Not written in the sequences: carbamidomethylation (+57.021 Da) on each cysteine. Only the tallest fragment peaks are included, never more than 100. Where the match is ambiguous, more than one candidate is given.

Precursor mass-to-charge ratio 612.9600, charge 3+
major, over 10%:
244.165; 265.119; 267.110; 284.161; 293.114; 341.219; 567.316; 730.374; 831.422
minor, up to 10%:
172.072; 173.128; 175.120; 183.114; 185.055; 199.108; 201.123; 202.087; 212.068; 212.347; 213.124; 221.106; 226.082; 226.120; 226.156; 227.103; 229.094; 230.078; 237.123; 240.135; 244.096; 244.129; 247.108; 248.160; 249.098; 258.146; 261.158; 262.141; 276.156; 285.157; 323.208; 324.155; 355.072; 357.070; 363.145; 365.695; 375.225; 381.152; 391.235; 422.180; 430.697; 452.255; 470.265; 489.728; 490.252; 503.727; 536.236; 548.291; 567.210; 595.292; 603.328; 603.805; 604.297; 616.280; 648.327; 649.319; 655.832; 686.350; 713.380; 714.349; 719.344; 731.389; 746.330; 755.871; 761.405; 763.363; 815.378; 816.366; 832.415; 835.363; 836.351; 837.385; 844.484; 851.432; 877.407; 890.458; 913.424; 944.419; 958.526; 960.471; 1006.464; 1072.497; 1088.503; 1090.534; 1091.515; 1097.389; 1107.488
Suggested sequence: YEDKLNNETYPEPPK
Confidence: very high
Also possible: nothing close
Theoretical neutral mass: 1835.8578 Da
Precursor error: +0.2 ppm
Share of listed intensity explained: 55%
Backbone bonds with an ion: 11 of 14
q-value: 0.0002
Neutral mass: 1835.858 Da
Order not fixed by the main ion series: Y1-E2, D3-K4, P14-K15
Fragment ions: y2 = 244.165, y3 = 341.219, y4 = 470.265, y5 = 567.316, y5^2 = 284.161, y6 = 730.374, y6^2 = 365.695, y7 = 831.422, y8 = 960.471, b2 = 293.114, b4 = 536.236, b5 = 649.319, b6 = 763.363, b7 = 877.407, b8 = 1006.464, b8^2 = 503.727, b9 = 1107.488, y2-H2O = 226.156, y3-H2O = 323.208, y4-H2O = 452.255, b6-NH3 = 746.330, b7-NH3^2 = 430.697, b14-NH3^2 = 837.385, a2 = 265.119, int. PE-CO = 199.108, int. NE-H2O = 226.082, int. PE = 227.103, int. NN = 229.094, int. NE = 244.096, int. DK = 244.129, int. PEP = 324.155
Probable second peptide in the scan: EHNLQIDVEK, charge 2, m/z 612.81; its peaks: b2 = 267.110, y2 = 276.156, y3 = 375.225, b3 = 381.152, y4 = 490.252, y7 = 844.484, y8 = 958.526

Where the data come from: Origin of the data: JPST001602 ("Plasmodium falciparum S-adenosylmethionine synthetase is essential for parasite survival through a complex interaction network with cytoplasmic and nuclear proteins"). Experimental condition: organism: Plasmodium falciparum; strain: NF54; extract: streptavidin pull-down of biotinylated proteins; method: nanoLC-MS/MS Orbitrap Exploris 480 DDA positive mode. Digestion of the proteins employed trypsin. The data were collected using HCD fragmentation.